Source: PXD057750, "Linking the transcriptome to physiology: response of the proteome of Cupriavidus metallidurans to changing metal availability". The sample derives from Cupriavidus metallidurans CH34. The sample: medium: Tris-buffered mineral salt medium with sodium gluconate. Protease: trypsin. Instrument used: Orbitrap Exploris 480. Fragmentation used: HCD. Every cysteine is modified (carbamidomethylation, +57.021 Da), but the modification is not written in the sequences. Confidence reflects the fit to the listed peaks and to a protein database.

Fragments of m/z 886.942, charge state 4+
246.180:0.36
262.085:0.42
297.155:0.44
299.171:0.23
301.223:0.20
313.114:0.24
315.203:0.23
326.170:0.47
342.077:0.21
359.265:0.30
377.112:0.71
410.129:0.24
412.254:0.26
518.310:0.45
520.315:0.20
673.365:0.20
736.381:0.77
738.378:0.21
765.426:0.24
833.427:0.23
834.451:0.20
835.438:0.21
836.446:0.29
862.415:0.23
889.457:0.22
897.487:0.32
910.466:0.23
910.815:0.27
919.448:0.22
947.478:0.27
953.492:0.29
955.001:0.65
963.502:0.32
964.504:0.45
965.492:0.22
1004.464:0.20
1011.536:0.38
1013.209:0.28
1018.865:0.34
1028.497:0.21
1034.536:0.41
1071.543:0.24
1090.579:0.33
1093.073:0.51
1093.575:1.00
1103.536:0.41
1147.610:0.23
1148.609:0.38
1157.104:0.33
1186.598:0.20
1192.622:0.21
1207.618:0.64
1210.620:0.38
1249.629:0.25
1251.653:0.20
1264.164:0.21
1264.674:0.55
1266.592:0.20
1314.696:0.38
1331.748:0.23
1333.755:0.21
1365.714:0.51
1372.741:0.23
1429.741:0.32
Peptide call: DNM(+15.99)NPVETTLTQYIDQHRPQQEAFLAELVK
Confidence: confident, 99%
PTMs: oxidation on M3 | Elemental formula: C154H242N42O52S | Explained intensity: 40% | Bond coverage: 15 of 29 | Species: Cupriavidus metallidurans | Order taken from the database: D1-M3, P5-V6, Q16-R18, P19-E27, V29-K30
Interpreted peaks:
y18^2 13C: 1093.58
b3: 377.11
y16^2: 955.00
y20^2: 1207.62
y21^2 13C: 1264.67
y18^2: 1093.07
int. PVE: 326.17
y22^2: 1314.70
y17^2: 1011.54
y2: 246.18
y26^3: 1018.87
y19^2: 1157.10
y24^2: 1429.74
y15^2: 897.49
y3: 359.27
y24^3: 953.49
b3-CH4SO: 313.11
y12: 1372.74
y23^3: 910.47
y21^2: 1264.16